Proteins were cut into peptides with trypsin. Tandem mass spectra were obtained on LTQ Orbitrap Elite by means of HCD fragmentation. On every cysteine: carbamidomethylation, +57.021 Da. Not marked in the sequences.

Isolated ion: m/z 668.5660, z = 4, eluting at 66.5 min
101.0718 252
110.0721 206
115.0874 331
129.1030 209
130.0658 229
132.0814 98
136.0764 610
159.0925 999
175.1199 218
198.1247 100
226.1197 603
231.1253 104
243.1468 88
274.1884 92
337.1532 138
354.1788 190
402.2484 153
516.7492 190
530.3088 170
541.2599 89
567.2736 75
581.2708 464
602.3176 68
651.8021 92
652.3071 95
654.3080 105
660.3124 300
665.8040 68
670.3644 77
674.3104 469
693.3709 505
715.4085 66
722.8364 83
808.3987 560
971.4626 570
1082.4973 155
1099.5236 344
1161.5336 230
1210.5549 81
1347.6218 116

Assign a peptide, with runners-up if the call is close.
KHQAHLSDDEWPQQYDYQNIR
Match probability: 99%

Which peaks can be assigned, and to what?
101.0718 (immonium Q); 110.0721 (immonium H); 136.0764 (immonium Y); 159.0925 (immonium W); 175.1199 (y1); 198.1247 (internal-PQ-CO); 226.1197 (internal-PQ); 354.1788 (internal-PQQ); 402.2484 (y3); 516.7492 (b9^2+); 530.3088 (y4); 541.2599 (y8-H2O^2+); 581.2708 (b10^2+); 602.3176 (b5); 654.3080 (y10-NH3^2+); 665.8040 (b11-NH3^2+); 674.3104 (b11^2+); 693.3709 (y5); 715.4085 (b6); 722.8364 (b12^2+); 808.3987 (y6); 971.4626 (y7); 1082.4973 (y8-NH3); 1099.5236 (y8); 1161.5336 (b10); 1210.5549 (y9-NH3); 1347.6218 (b11)

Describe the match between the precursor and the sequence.
+5.1 ppm, based on a calculated m/z of 668.5626.

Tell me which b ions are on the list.
b5, b6, b9, b10, b11 and b12.

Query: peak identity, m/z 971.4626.
The peak at m/z 971.4626 comes from y7, that is, the last 7 residues (YDYQNIR), charge 1+.

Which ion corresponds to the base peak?
mz=159.0925; ion=immonium W; description=the immonium ion of tryptophan